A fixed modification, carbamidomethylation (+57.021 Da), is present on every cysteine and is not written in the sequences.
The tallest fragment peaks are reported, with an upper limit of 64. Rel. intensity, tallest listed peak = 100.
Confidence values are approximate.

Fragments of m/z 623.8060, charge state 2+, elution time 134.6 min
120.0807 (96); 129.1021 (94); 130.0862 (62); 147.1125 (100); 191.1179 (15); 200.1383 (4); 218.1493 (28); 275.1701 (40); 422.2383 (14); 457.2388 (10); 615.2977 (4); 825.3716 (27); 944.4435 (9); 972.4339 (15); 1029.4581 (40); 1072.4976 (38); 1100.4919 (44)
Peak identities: [(147.1125, "y1"), (218.1493, "y2"), (275.1701, "y3"), (422.2383, "y4"), (457.2388, "y8++"), (825.3716, "b7"), (972.4339, "b8"), (1029.4581, "b9"), (1100.4919, "b10"), (129.1021, "y1-H2O"), (130.0862, "y1-NH3"), (200.1383, "y2-H2O"), (191.1179, "a2"), (944.4435, "a8"), (1072.4976, "a10"), (615.2977, "precursor-NH3++"), (120.0807, "imm. F")]
Call: FADRFGMFGAK
P(correct): 99%
Theoretical neutral mass: 1245.5965 Da
Cleavages seen: 5 of 10
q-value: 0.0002
Source protein: Large ribosomal subunit protein bL31 (rpmE, Q88CU3)

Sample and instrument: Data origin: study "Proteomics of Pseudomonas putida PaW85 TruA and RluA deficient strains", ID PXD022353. Organism: Pseudomonas putida KT2440. Peptides were produced with trypsin as the protease. Data acquired on LTQ Orbitrap XL.